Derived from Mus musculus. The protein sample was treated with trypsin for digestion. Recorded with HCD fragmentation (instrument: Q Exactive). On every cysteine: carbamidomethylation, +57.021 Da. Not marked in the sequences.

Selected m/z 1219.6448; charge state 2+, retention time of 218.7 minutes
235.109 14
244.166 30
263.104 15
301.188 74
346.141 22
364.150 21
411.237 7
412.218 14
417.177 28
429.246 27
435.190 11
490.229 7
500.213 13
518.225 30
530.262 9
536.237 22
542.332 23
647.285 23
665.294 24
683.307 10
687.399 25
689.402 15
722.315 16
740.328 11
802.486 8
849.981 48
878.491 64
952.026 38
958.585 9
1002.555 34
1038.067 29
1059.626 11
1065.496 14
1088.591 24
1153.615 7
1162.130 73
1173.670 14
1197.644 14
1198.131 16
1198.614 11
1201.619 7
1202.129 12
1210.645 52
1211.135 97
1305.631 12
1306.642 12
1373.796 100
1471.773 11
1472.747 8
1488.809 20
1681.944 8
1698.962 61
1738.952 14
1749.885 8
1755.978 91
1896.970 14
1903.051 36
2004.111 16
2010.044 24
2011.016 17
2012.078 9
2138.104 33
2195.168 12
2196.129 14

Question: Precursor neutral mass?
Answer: Multiplying (m/z − 1.00728) by 2 gives a neutral mass of 2437.275 Da.

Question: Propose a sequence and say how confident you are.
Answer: DFTATFGPLDSLNTRLFLQGPK
Certainty: 99%

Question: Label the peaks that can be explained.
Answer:
mz,ion
1373.796,y12
1211.135,p-NH3++
1755.978,y16
301.188,y3
1162.130,y21++
878.491,y16++
1698.962,y15
1210.645,p-H2O++
849.981,y15++
952.026,y17++
1903.051,y17
1002.555,y18++
2138.104,b19
244.166,y2
518.225,b5-H2O
1038.067,y19++
417.177,b4-H2O
429.246,y4
687.399,y12++
665.294,b6-H2O
1088.591,y20++
2010.044,b18
542.332,y5
536.237,b5
346.141,b3-H2O
364.150,b3
1488.809,y13
2004.111,y18
722.315,b7-H2O
689.402,y6
263.104,b2
412.218,y4-NH3
1065.496,b10
235.109,a2
1738.952,y16-NH3
1173.670,y10
1896.970,b17
740.328,b7
1059.626,y9
435.190,b4
683.307,b6
958.585,y8
1681.944,y15-NH3
802.486,y7
1749.885,b16
1153.615,y21-NH3++
411.237,y4-H2O

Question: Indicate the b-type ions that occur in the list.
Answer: b2, b3, b4, b5, b6, b7, b10, b16, b17, b18 and b19.